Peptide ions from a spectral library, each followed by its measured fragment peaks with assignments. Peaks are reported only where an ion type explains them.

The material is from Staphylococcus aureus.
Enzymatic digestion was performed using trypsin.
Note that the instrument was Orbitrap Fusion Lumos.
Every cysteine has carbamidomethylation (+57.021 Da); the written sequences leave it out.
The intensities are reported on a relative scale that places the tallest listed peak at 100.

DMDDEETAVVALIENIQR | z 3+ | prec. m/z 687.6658
- 956.552  100 y8
- 772.431  74 y6
- 659.346  49 y5
- 885.519  45 y7
- 1055.619  35 y9
- 219.079  28 a2
- 907.312  25 b8
- 530.302  22 y4
- 889.277  22 b8-H2O
- 1006.348  19 b9
- 175.118  13 y1
- 244.091  12 int EN
- 247.076  11 b2
Posterior probability: 99%